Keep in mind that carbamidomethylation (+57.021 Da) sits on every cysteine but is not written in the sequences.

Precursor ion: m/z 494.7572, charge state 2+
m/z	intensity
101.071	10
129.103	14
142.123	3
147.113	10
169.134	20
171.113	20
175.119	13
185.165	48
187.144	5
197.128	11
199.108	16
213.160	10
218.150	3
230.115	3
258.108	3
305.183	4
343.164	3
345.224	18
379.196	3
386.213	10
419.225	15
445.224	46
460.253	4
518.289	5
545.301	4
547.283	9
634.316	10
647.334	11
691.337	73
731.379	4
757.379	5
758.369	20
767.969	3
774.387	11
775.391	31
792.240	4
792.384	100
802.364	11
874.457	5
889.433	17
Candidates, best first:
#1 VPTGSSDAVR: confident
Theoretical neutral mass: 987.4985 Da
Precursor mass error: +1.3 ppm
Interpreted peaks: {"y1": 175.119, "y3": 345.224, "y4": 460.253, "y5": 547.283, "y6": 634.316, "y7": 691.337, "y8": 792.384, "y9": 889.433, "y9(2+)": 445.224, "b2": 197.128, "a2": 169.134, "internal AV": 171.113, "internal PT": 199.108}

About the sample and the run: Proteins were cut into peptides with trypsin. Data acquired on Q Exactive.